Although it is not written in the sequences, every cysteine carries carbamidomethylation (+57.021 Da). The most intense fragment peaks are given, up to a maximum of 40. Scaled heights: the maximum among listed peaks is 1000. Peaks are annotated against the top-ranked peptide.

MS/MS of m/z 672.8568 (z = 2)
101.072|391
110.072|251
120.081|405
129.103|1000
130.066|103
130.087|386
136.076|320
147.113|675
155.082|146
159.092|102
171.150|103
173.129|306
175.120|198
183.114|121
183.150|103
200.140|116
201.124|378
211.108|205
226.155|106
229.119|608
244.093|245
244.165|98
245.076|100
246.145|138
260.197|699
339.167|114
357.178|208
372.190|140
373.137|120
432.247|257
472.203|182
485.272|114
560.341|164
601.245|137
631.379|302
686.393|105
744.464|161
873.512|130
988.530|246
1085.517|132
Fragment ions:
y1	147.113
y2	260.197
y4	432.247
y5	560.341
y6	631.379
y7	744.464
y8	873.512
y9	988.530
b2	229.119
b3	357.178
b4	472.203
b5	601.245
b10	1085.517
y1-H2O	129.103
y1-NH3	130.087
b2-H2O	211.108
b3-H2O	339.167
a2	201.124
internal AK	200.140
internal QD	244.093
internal DE	245.076
internal AKGD	372.190
internal QDE	373.137
imm(Q)	101.072
Proposed peptides: {"(fo)-SLQDEIAKGDIK": "85%"}
Modified residues: formylation on the N-terminus | Theoretical neutral mass: 1343.6933 Da | Precursor mass error: +4.3 ppm | Bonds covered: 9 of 11 | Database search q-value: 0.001 | From protein: OmpA-like domain-containing protein (NITMOv2_2507, A0A0K2GD97) | Location: 363-374 | Species: Nitrospira moscoviensis | Stretches of unproven order: S1-L2, G9-D10

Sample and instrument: Source species: Nitrospira moscoviensis. Sample details: strain: M-1; genome: NZ_CP011801.1; material: cells; medium: NOB mineral salts medium with nitrite; setting: membrane bioreactor, steady state; extract: membrane protein fraction (DDM solubilised). Peptides were produced with trypsin as the protease. The instrument in this experiment was Q Exactive.